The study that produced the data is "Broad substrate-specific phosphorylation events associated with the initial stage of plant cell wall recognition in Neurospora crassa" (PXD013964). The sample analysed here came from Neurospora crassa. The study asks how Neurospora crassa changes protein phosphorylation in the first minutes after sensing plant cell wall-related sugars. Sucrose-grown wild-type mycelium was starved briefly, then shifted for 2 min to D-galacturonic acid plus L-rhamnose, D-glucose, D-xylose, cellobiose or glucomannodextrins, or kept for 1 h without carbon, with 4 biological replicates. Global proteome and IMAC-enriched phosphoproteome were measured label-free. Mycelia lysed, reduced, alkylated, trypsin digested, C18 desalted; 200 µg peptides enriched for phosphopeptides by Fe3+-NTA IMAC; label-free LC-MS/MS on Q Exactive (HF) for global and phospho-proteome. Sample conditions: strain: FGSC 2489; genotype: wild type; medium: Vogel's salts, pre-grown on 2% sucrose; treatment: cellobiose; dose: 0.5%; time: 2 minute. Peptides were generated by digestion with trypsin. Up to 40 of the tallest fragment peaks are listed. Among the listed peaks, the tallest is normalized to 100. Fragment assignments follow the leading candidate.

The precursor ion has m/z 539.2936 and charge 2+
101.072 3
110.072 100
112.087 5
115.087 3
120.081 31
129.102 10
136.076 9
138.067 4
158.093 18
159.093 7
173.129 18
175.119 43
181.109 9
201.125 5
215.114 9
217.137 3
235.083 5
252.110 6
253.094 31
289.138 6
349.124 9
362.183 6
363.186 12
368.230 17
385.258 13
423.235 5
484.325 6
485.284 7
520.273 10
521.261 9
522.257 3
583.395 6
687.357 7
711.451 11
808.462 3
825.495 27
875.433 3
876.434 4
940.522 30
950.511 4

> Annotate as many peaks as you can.
- immonium H, 110.07
- immonium R-NH3, 112.09
- y1-NH3, 158.09
- y1, 175.12
- b2-H2O, 235.08
- b2, 253.09
- b3-H2O, 349.12
- y3-NH3, 368.23
- y3, 385.26
- y4, 484.33
- y5, 583.40
- y7, 711.45
- y8-NH3, 808.46
- y8, 825.50
- y9, 940.52

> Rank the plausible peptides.
HDNGAVVPLR
Confidence: high, 99%
Alternatives: none